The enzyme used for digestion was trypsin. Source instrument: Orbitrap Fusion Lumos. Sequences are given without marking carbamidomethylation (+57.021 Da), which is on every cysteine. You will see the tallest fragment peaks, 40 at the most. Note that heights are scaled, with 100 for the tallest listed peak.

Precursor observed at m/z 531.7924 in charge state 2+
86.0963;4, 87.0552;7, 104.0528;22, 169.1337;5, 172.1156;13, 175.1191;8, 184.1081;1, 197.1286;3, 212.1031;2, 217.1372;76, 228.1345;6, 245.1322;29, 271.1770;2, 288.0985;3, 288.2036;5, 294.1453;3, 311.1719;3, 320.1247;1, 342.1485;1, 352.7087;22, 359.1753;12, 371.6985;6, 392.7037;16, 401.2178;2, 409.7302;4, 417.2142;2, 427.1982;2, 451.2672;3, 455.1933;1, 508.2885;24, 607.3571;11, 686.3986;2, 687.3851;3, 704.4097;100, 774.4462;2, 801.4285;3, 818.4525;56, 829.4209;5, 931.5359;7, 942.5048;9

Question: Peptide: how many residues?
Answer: Number of residues: 9.

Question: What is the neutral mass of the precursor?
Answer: That works out to 1061.570 Da: (m/z − 1.00728) × 2.

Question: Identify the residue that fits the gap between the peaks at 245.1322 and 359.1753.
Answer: Observed difference: 114.0431. Matching residue: asparagine (N). Residue mass: 114.0429.

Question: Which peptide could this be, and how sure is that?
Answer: MLNPVGYLR
Confidence in the match: 0.99

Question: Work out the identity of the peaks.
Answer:
175.1191	y1 +R
288.2036	y2 +L
451.2672	y3 +Y
508.2885	y4 +G
607.3571	y5 +V
704.4097	y6 +P
352.7087	y6²⁺
818.4525	y7 +N
409.7302	y7²⁺
931.5359	y8 +L
245.1322	b2 +ML
359.1753	b3 +N
271.1770	y2-NH3
687.3851	y6-NH3
801.4285	y7-NH3
401.2178	y7-NH3²⁺
342.1485	b3-NH3
217.1372	a2
169.1337	internal PV-CO
184.1081	internal NP-CO
197.1286	internal PV
212.1031	internal NP
228.1345	internal LN
311.1719	internal NPV
417.2142	internal PVGY
86.0963	imm. L/I
87.0552	imm. N
104.0528	imm. M

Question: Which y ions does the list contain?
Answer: y1, y2, y3, y4, y5, y6, y7 and y8.

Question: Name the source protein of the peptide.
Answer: FtsK/SpoIIIE family cell division protein (PIOMA14_II_0668, A0A0T7APX3), residues 221 to 229 (other genes whose proteins hold it: 13).

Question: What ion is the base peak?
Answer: At m/z 704.4097: y6, corresponding to the last 6 residues (PVGYLR), charge 1+.